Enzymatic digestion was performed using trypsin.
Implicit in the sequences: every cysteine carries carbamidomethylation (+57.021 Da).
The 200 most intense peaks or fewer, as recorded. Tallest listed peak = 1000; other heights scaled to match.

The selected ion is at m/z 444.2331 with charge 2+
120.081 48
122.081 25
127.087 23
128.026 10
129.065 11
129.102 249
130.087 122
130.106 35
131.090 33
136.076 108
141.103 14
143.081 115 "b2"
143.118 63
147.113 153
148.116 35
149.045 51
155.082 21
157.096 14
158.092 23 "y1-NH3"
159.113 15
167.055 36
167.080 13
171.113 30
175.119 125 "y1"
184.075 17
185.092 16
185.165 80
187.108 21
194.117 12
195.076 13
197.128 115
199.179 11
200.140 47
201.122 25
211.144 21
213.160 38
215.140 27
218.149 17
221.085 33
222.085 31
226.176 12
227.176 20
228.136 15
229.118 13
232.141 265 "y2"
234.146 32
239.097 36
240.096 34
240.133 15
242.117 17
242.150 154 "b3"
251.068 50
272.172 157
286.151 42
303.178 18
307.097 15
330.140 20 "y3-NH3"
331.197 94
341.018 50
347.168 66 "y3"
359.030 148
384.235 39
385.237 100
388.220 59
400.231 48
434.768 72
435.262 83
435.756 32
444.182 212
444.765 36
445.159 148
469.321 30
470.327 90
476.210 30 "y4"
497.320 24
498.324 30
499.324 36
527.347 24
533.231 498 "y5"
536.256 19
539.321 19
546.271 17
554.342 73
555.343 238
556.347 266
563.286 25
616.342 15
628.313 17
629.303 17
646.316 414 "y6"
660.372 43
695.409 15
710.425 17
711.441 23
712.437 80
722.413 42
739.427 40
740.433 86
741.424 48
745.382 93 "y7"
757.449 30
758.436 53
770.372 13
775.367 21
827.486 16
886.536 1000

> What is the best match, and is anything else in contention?
1) AAVLGEN[Deamidated]GR (confident, 99%)

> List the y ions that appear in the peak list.
y1, y2, y3, y4, y5, y6 and y7.